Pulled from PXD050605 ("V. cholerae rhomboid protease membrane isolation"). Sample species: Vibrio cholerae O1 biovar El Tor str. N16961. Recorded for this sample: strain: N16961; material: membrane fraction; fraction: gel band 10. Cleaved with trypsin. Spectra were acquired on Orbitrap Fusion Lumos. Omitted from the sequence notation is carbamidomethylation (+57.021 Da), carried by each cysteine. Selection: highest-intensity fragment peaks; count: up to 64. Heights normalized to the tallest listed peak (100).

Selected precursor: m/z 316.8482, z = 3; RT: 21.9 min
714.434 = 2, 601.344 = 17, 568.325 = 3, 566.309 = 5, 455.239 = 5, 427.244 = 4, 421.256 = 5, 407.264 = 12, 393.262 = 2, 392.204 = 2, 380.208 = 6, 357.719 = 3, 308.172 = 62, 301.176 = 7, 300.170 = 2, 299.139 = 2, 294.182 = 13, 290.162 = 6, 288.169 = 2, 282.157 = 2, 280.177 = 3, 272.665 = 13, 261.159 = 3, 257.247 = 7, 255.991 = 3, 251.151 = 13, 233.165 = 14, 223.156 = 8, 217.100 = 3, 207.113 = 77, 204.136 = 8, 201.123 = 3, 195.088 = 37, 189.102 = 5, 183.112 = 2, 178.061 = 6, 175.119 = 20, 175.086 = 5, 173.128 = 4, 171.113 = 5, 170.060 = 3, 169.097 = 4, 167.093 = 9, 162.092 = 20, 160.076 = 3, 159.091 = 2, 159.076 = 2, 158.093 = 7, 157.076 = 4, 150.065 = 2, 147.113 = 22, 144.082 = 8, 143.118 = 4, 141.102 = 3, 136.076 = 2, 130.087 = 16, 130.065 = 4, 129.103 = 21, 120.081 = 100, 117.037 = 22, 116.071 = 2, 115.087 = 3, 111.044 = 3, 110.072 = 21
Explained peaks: 147.113 y_1, 294.182 y_2, 407.264 y_3, 204.136 y_3++, 272.665 y_4++, 601.344 y_5, 301.176 y_5++, 714.434 y_6, 357.719 y_6++, 129.103 y_1-H2O, 130.087 y_1-NH3, 217.100 b_2-H2O, 207.113 a_2, 143.118 int(LG-CO), 167.093 int(GH-CO), 171.113 int(LG), 195.088 int(GH), 223.156 int(HL-CO), 233.165 int(FL-CO), 251.151 int(HL), 261.159 int(FL), 308.172 int(LGH), 421.256 int(LGHL), 455.239 int(FLGH), 110.072 H immonium, 120.081 F immonium
Call: SFLGHLFK (secure)
Modified residues: none
Chemical formula: C47H69N11O10
Theoretical neutral mass: 947.5229 Da
Share of listed intensity explained: 73%
Backbone bonds with an ion: 6 of 7
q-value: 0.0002
Protein: Na(+)-translocating NADH-quinone reductase subunit A (nqrA, Q9KPS1)
Species: Vibrio cholerae
Residues whose order the peaks leave open: S1-F2